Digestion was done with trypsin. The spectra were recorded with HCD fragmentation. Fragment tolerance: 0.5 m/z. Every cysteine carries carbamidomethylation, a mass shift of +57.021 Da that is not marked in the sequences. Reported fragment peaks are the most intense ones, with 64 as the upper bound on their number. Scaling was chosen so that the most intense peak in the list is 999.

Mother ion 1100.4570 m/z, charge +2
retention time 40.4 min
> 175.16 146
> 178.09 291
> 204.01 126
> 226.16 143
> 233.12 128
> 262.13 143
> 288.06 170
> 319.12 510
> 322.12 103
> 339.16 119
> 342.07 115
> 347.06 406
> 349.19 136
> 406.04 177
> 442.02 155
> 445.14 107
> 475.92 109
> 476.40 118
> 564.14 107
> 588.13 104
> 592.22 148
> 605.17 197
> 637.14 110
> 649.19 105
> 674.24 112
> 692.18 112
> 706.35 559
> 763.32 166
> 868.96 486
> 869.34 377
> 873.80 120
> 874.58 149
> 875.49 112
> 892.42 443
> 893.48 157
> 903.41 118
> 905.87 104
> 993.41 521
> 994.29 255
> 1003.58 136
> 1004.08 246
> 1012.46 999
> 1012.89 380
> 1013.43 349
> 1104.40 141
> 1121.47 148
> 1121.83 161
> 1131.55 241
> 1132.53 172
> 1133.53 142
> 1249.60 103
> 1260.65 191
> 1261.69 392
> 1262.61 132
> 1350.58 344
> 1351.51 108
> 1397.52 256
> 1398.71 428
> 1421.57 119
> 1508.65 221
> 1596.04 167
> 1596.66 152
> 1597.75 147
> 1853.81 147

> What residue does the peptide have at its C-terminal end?
R, that is, arginine.

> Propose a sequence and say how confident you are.
CWEESSATQQTWGGGEGSSR
Posterior probability: 99%
Alternative assignments: none

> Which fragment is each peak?
175.16 is y1, 262.13 is y2, 319.12 is a2, 347.06 is b2, 349.19 is y3, 406.04 is y4, 588.13 is b4-NH3, 592.22 is y6, 605.17 is b4, 649.19 is y7, 674.24 is b5-H2O, 692.18 is b5, 706.35 is y8, 892.42 is y9, 893.48 is y9 iso1, 993.41 is y10, 994.29 is y10 iso1, 1104.40 is y11-NH3, 1121.47 is y11, 1249.60 is y12, 1350.58 is y13, 1351.51 is y13 iso1, 1421.57 is y14, 1508.65 is y15, 1853.81 is y18

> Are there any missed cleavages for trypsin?
None.

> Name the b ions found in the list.
b2, b4 and b5.